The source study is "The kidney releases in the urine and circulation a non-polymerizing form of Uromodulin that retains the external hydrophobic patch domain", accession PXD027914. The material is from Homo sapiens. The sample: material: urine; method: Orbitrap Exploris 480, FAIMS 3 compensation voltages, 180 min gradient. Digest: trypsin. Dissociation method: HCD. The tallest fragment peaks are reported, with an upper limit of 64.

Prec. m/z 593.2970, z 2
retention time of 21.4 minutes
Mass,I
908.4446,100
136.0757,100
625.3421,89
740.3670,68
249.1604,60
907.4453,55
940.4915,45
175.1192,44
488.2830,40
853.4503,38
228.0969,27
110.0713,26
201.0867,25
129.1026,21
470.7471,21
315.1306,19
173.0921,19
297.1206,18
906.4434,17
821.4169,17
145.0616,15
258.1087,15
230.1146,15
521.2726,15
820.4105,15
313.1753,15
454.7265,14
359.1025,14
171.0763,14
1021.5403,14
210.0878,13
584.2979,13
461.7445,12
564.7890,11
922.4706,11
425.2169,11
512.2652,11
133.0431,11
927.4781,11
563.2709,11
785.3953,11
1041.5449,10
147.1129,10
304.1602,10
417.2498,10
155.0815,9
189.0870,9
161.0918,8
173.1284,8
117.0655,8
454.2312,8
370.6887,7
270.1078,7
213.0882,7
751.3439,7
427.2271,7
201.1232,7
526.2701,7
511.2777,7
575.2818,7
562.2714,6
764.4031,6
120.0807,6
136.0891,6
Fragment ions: {"110.0713": "immonium H", "117.0655": "a2", "145.0616": "b2", "161.0918": "int. ST-CO", "171.0763": "int. ST-H2O", "173.1284": "int. SL-CO", "175.1192": "y1", "189.0870": "int. ST", "201.1232": "int. SL", "228.0969": "b3-H2O", "304.1602": "y2", "313.1753": "y5++", "315.1306": "b4-H2O", "370.6887": "y6++", "417.2498": "y3", "427.2271": "y7++", "461.7445": "y8-H2O++", "470.7471": "y8++", "488.2830": "y4", "512.2652": "y9-H2O++", "521.2726": "y9++", "564.7890": "y10++", "584.2979": "p-H2O++", "625.3421": "y5", "740.3670": "y6", "751.3439": "b8-H2O", "853.4503": "y7", "922.4706": "y8-H2O", "940.4915": "y8", "1041.5449": "y9"}
Proposed peptides:
1) GSTSLDHALER (confident, 99%)
Modifications: none | Elemental formula: C48H80N16O19 | Theoretical neutral mass: 1184.5786 Da | Bonds covered: 10 of 10 | Species: Homo sapiens